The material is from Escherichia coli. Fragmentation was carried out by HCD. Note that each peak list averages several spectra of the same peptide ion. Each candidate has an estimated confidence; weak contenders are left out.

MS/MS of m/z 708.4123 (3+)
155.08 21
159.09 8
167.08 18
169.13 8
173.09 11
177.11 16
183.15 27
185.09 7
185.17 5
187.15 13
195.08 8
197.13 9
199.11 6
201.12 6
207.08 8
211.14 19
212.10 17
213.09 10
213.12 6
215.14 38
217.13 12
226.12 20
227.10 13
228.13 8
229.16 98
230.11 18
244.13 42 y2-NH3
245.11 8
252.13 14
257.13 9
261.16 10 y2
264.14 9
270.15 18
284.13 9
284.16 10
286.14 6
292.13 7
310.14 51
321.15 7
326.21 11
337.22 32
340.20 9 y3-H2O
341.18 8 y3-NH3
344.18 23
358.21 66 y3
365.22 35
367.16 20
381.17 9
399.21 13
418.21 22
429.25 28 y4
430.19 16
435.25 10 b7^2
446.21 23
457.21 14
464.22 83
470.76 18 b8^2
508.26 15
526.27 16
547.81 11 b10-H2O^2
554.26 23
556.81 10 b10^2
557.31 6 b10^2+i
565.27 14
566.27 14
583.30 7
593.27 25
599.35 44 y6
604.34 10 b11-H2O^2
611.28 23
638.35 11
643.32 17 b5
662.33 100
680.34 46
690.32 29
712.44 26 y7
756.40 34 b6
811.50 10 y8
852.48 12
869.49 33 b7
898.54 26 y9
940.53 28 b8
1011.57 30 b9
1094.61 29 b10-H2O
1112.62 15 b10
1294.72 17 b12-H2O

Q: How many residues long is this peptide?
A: Length: 20 residues.

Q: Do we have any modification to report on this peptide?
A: Yes, report cyclisation to pyroglutamate on Q1.

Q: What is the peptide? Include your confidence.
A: Q(pyro)RLFDIIAATISVLGIAPNK
Est. probability: 0.99

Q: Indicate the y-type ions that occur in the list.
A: y2, y3, y4, y6, y7, y8 and y9.

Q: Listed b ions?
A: b5, b6, b7, b8, b9 and b10.

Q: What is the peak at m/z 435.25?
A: The peak at m/z 435.25 belongs to b7^2, i.e. the first 7 residues (QRLFDII), charge 2+.

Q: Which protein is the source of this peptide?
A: Ribosomal RNA large subunit methyltransferase K/L (rlmL, P75864), residues 457 to 476.